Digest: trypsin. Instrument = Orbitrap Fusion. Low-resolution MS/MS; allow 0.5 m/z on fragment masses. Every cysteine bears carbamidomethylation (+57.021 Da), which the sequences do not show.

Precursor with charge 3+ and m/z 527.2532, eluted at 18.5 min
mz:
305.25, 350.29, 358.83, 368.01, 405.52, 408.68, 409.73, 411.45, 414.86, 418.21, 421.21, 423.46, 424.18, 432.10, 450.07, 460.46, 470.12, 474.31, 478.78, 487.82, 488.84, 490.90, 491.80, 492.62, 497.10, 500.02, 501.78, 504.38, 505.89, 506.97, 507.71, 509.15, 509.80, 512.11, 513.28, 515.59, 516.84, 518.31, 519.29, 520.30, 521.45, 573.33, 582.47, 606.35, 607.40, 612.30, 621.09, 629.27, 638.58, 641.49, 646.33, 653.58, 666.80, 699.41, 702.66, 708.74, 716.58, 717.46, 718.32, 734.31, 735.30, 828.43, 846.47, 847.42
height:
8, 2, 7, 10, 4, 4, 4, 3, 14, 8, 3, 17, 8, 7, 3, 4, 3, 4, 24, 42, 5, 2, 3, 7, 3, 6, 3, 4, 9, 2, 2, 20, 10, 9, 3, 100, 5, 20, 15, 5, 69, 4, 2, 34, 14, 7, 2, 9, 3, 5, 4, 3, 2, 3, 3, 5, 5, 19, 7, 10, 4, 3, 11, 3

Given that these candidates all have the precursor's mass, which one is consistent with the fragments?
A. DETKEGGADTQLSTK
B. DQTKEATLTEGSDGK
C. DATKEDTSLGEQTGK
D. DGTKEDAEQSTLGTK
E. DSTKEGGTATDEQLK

Answer: D
Series b and y, matched ions: 7 for A, 1 for B, 9 for C, 16 for D and 8 for E.

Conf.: 99%
Identified fragments:
ion	m/z
y3	305.25
y4	418.21
y6	606.35
y7	734.31
y7(2+)	368.01
b6	646.33
b9(2+)	487.82
b8-H2O(2+)	414.86
b9-H2O(2+)	478.78
y8-H2O(2+) or b8(2+)	423.46
b6-NH3 or b12-H2O(2+)	629.27
b14(2+) or b7	717.46
b8 or y8-NH3	846.47
parent-H2O(3+)	521.45
y6 isotope	607.40
y7 isotope	735.30